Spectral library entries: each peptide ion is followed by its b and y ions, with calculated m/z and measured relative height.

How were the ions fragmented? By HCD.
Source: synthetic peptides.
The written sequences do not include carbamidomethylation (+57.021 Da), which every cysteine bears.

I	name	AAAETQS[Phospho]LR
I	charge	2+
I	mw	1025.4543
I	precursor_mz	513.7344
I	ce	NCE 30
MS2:
143.081 <100> = b(2)
684.308 <88> = y(5)
884.387 <74> = y(7)
214.119 <41> = b(3)
813.350 <29> = y(6)
288.203 <24> = y(2)
175.119 <21> = y(1)
342.657 <14> = y(5)++
343.161 <13> = b(4)
442.697 <10> = y(7)++
583.260 <9> = y(4)
955.424 <7> = y(8)
478.216 <5> = y(8)++
$$$$

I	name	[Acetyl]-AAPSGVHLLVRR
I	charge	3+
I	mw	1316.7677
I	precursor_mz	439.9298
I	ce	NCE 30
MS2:
567.349 <100> = y(10)++
518.822 <66> = y(9)++
475.306 <18> = y(8)++
602.867 <16> = y(11)++
185.092 <7> = b(2)
175.119 <5> = y(1)
397.261 <5> = y(6)++
446.796 <2> = y(7)++
430.288 <1> = y(3)
656.457 <1> = y(5)
$$$$

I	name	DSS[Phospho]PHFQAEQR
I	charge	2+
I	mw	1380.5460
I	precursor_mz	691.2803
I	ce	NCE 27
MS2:
506.752 <100> = y(8)++
778.384 <22> = y(6)
1012.496 <12> = y(8)
303.178 <10> = y(2)
631.316 <9> = y(5)
458.225 <7> = y(7)++
503.257 <5> = y(4)
590.251 <3> = y(9)++
915.443 <3> = y(7)
175.119 <2> = y(1)
432.220 <2> = y(3)
604.176 <2> = b(5)
751.245 <2> = b(6)
1079.383 <2> = b(9)
879.303 <1> = b(7)
$$$$

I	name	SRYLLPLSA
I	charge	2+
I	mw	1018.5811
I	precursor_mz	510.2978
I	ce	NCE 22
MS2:
633.372 <100> = b(5)
843.509 <96> = b(7)
177.087 <73> = y(2)
387.224 <58> = y(4)
465.774 <58> = b(8)++
365.716 <52> = b(6)++
422.258 <18> = b(7)++
520.288 <7> = b(4)
500.308 <6> = y(5)
930.541 <4> = b(8)
317.190 <1> = b(5)++
730.425 <1> = b(6)
$$$$

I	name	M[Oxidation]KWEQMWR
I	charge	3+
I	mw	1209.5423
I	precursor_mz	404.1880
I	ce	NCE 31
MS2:
361.198 <100> = y(2)
492.239 <60> = y(3)
175.119 <56> = y(1)
620.297 <14> = y(4)
276.138 <7> = b(2)
462.217 <7> = b(3)
749.340 <4> = y(5)
296.133 <3> = b(4)++
532.261 <3> = y(7)++
591.260 <3> = b(4)
935.419 <3> = y(6)
181.103 <2> = y(2)++
246.623 <2> = y(3)++
719.318 <2> = b(5)
$$$$

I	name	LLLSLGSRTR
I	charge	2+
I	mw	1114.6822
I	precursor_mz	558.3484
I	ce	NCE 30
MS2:
227.175 <100> = b(2)
445.264 <65> = y(8)++
175.119 <43> = y(1)
776.437 <42> = y(7)
501.806 <39> = y(9)++
889.521 <38> = y(8)
576.321 <33> = y(5)
388.722 <14> = y(7)++
689.405 <14> = y(6)
941.578 <14> = b(9)
340.259 <12> = b(3)
427.292 <8> = b(4)
276.167 <6> = y(2)
$$$$

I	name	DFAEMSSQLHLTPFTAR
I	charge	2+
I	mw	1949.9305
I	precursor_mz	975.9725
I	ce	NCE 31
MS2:
942.516 <100> = y(8)
591.325 <94> = y(5)
692.373 <76> = y(6)
805.457 <62> = y(7)
1357.722 <48> = y(12)
263.103 <47> = b(2)
334.140 <43> = b(3)
463.182 <38> = b(4)
1055.600 <36> = y(9)
1270.690 <27> = y(11)
1488.763 <20> = y(13)
592.333 <19> = y(10)++
1146.488 <19> = b(10)
175.119 <18> = y(1)
679.365 <18> = y(12)++
1183.658 <18> = y(10)
744.885 <17> = y(13)++
1259.573 <16> = b(11)
594.223 <15> = b(5)
1360.620 <15> = b(12)
809.406 <13> = y(14)++
1009.430 <13> = b(9)
635.849 <11> = y(11)++
844.925 <10> = y(15)++
1617.805 <10> = y(14)
918.459 <8> = y(16)++
347.204 <7> = y(3)
681.255 <7> = b(6)
471.761 <6> = y(8)++
246.156 <5> = y(2)
494.272 <3> = y(4)
1688.842 <3> = y(15)
$$$$

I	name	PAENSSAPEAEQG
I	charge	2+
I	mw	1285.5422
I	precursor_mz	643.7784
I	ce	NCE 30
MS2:
630.273 <100> = y(6)
657.284 <100> = b(7)
298.140 <89> = b(3)
204.098 <85> = y(2)
883.379 <56> = b(9)
412.183 <34> = b(4)
954.416 <34> = b(10)
499.215 <24> = b(5)
1083.459 <24> = b(11)
586.247 <15> = b(6)
169.097 <13> = b(2)
333.140 <13> = y(3)
404.178 <12> = y(4)
701.310 <8> = y(7)
754.337 <6> = b(8)
533.220 <5> = y(5)
$$$$

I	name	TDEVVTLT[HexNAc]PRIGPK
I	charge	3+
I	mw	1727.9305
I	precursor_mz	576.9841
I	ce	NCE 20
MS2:
642.880 <100> = y(10)++
756.935 <97> = y(12)++
692.414 <53> = y(11)++
217.082 <51> = b(2)
593.346 <39> = y(9)++
346.124 <36> = b(3)
445.193 <27> = b(4)
814.449 <13> = y(13)++
544.261 <8> = b(5)
486.280 <7> = y(7)++
542.822 <6> = y(8)++
667.425 <3> = y(6)
645.309 <2> = b(6)
$$$$

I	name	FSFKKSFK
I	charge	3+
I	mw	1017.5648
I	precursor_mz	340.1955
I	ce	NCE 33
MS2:
381.213 <100> = y(3)
509.308 <87> = y(4)
637.403 <79> = y(5)
147.113 <68> = y(1)
294.181 <41> = y(2)
436.255 <39> = y(7)++
392.739 <28> = y(6)++
235.108 <23> = b(2)
363.203 <23> = b(6)++
319.205 <14> = y(5)++
725.398 <5> = b(6)
784.472 <5> = y(6)
$$$$

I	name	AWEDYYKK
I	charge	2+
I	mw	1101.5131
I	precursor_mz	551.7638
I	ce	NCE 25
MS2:
845.404 <100> = y(6)
258.124 <57> = b(2)
516.245 <31> = y(7)++
716.361 <24> = y(5)
601.334 <11> = y(4)
147.113 <8> = y(1)
275.208 <5> = y(2)
1031.483 <5> = y(7)
387.166 <4> = b(3)
438.271 <4> = y(3)
502.193 <4> = b(4)
665.257 <3> = b(5)
423.206 <1> = y(6)++
$$$$